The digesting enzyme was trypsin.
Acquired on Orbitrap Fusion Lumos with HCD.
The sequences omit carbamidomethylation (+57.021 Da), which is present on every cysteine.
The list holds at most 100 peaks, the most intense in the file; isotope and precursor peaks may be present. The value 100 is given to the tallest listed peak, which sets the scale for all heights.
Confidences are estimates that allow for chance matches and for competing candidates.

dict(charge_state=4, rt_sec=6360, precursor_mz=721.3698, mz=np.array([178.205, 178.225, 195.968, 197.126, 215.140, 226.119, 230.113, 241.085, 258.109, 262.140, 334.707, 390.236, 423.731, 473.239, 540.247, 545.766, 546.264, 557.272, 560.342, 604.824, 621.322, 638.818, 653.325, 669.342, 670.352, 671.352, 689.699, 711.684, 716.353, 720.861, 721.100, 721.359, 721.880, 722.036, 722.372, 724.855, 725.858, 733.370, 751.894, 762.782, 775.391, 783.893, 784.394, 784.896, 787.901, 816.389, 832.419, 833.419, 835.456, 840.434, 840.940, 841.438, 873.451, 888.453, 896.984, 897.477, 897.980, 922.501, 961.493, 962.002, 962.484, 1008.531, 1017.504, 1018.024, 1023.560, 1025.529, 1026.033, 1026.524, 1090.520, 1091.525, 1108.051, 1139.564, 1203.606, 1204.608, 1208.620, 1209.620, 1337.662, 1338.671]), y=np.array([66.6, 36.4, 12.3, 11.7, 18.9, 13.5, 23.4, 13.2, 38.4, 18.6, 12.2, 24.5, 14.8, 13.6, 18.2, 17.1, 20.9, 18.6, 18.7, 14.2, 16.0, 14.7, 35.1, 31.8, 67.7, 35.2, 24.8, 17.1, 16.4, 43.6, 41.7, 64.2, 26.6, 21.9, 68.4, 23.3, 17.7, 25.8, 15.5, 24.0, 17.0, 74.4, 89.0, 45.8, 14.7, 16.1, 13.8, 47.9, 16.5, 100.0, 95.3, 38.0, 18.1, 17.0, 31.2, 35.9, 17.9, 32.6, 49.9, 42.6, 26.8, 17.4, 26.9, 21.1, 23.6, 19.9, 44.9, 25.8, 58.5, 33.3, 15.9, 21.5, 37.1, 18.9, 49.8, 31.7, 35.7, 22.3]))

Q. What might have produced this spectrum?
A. DKAQNLYQELLTQEGQTSFQGLKDK [98%]

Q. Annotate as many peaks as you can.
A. y2 262.140, y3 390.236, y5 560.342, y8 922.501, y9 1023.560, y11 1208.620, y11++ 604.824, y12 1337.662, y12++ 669.342, y13++ 733.370, y14++ 783.893, y15++ 840.434, y16++ 896.984, y17++ 961.493, y18++ 1025.529, b5 557.272, b6 670.352, b7 833.419, b9 1090.520, b9++ 545.766, b10 1203.606, y13-NH3++ 724.855, y14-NH3++ 775.391, y16-NH3++ 888.453, b2-H2O 226.119, b5-NH3 540.247, b6-NH3 653.325, b7-NH3 816.389, LT internal 215.140, TQ internal 230.113, QE internal 258.109, b9++ M+1 546.264, b6 M+1 671.352, y14++ M+1 784.394, y14++ M+2 784.896, y15++ M+1 840.940, y15++ M+2 841.438, y17++ M+1 962.002, y18++ M+1 1026.033, b9 M+1 1091.525, b10 M+1 1204.608, y11 M+1 1209.620, y12 M+1 1338.671

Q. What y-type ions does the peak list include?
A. y2, y3, y5, y8, y9, y11, y12, y13, y14, y15, y16, y17 and y18.

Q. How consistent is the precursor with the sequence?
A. The expected m/z is 721.3687, making the error +1.5 ppm.

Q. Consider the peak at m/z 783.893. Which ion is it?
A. That peak, m/z 783.893, is y14++: the last 14 residues (TQEGQTSFQGLKDK), charge 2+.

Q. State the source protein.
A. Apolipoprotein B-100 (APOB, F7CEU1), residues 4138 to 4162 (other genes whose proteins hold it: 1).